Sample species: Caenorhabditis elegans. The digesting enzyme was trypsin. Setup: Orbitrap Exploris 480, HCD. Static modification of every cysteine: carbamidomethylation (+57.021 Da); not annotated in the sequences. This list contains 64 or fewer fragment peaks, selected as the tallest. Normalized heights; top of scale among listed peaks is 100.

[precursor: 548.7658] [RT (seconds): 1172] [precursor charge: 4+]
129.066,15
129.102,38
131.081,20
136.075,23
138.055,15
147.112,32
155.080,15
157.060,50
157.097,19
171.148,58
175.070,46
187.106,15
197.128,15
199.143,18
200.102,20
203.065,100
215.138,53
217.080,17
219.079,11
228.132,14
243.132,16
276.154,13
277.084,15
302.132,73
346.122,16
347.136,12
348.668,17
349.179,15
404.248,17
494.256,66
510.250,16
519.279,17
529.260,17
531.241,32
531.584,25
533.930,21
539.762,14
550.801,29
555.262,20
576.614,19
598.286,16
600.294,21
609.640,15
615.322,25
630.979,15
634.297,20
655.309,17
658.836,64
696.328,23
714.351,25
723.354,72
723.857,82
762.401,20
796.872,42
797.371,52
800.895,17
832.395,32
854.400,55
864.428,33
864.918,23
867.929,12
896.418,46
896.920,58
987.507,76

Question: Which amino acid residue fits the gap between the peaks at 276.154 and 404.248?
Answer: Gap 128.094: lysine (K), residue mass 128.095.

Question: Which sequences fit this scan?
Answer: SDVVGAAM[+15.9949]ESELPQKDDKEK (prob. 99%)

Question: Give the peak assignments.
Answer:
147.112 → y(1)
276.154 → y(2)
404.248 → y(3)
519.279 → y(4)
634.297 → y(5)
762.401 → y(6)
987.507 → y(8)
494.256 → y(8)(2+)
550.801 → y(9)(2+)
615.322 → y(10)(2+)
658.836 → y(11)(2+)
723.354 → y(12)(2+)
796.872 → y(13)(2+)
531.584 → y(13)(3+)
832.395 → y(14)(2+)
555.262 → y(14)(3+)
896.418 → y(16)(2+)
630.979 → y(17)(3+)
203.065 → b(2)
302.132 → b(3)
529.260 → b(6)
600.294 → b(7)
129.102 → y(1)-18
714.351 → y(12)-18(2+)
864.428 → y(16)-64(2+)
175.070 → a(2)
129.066 → int(GA)
157.097 → int(VG)
171.148 → int(VV-28)
199.143 → int(VV)
200.102 → int(GAA)
215.138 → int(EL-28)
217.080 → int(ES)
219.079 → int(AM[+15.9949])
228.132 → int(VGA)
243.132 → int(EL)
277.084 → int(M[+15.9949]E)
346.122 → int(ESE)
347.136 → int(GAAM[+15.9949])
723.857 → y(12)(2+) 13C
797.371 → y(13)(2+) 13C
896.920 → y(16)(2+) 13C

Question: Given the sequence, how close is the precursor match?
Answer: We calculate m/z 548.7651, so the error is +1.2 ppm.

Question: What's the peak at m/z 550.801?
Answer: The signal at m/z 550.801 is annotated y(9)(2+): the last 9 residues (LPQKDDKEK), charge 2+.

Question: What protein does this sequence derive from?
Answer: SRRM2 protein homolog rsr-2 (rsr-2, Q9U213), residues 153 to 172.

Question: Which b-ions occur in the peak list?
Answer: b2, b3, b6 and b7.